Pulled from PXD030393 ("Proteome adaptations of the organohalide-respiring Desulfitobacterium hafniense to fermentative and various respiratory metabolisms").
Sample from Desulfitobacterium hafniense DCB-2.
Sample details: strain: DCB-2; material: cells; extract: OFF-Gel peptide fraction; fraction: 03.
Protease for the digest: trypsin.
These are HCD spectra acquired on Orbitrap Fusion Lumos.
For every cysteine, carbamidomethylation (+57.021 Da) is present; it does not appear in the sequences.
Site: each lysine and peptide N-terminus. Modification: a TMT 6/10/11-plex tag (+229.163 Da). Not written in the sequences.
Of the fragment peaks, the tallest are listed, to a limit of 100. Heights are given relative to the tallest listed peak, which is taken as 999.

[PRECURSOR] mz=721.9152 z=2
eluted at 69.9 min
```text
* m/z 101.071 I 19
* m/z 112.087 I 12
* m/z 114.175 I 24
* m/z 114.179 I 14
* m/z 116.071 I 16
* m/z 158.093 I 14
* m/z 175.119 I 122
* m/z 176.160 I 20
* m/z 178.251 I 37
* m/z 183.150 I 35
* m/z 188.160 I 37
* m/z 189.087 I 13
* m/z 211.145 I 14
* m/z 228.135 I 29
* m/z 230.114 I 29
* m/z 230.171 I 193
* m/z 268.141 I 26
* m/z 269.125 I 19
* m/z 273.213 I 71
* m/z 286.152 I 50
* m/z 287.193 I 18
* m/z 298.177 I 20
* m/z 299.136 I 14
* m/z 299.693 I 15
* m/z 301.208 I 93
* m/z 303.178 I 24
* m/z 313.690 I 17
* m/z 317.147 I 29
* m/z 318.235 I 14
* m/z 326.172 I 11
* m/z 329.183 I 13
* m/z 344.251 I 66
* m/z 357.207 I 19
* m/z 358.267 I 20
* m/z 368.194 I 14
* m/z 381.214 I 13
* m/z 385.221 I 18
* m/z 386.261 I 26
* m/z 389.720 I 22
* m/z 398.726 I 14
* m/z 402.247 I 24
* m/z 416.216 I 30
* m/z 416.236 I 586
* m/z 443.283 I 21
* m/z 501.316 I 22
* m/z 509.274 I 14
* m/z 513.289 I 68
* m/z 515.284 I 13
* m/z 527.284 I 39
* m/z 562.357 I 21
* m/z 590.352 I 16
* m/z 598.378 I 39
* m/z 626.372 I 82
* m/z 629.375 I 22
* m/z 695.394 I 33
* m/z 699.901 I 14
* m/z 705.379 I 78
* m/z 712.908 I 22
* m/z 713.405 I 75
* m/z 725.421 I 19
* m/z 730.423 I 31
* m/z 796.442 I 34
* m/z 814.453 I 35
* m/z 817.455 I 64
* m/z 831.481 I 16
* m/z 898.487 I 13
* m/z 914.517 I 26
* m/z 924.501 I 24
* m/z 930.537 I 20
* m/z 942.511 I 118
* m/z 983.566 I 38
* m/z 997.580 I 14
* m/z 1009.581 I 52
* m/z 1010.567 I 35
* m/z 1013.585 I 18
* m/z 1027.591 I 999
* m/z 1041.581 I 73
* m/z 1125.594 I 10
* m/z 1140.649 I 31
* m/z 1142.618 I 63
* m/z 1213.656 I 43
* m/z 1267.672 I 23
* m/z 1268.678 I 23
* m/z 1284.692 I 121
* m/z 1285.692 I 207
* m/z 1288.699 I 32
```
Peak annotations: 1027.591 y9; 416.236 b2; 230.171 tag ion; 175.119 y1; 942.511 b7; 301.208 b1; 626.372 b4; 713.405 b5; 1041.581 b8; 273.213 a1; 513.289 b3; 817.455 y7; 1142.618 y10; 1009.581 y9-H2O; 286.152 y2-NH3; 527.284 int. PISTQ; 598.378 a4; 183.150 int. PI-CO; 1010.567 y9-NH3; 814.453 b6; 796.442 b6-H2O; 695.394 b5-H2O; 730.423 y6; 1140.649 b9; 416.216 int. STQV; 228.135 int. QV; 230.114 int. TQ; 317.147 int. STQ; 914.517 a7; 924.501 b7-H2O; 402.247 y3; 303.178 y2; 712.908 precursor-H2O^2+; 501.316 y4; 629.375 y5; 930.537 y8; 298.177 int. PIS; 101.071 immonium Q; 1013.585 a8; 385.221 y3-NH3; 158.093 y1-NH3; 211.145 int. PI; 299.136 int. STQ-H2O; 329.183 int. TQV; 189.087 int. ST; 112.087 immonium R-NH3; 326.172 int. DPI; 1125.594 y10-NH3
Candidate: ADPISTQVVQR
Reliability: high, 99%
PTMs: only the fixed ones
Error: +4.6 ppm
Intensity explained: 75%
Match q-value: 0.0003
Protein match: Adenylosuccinate lyase (Dhaf_1473, B8FP00)
Observed mass: 1441.816 Da
Order taken from the database: none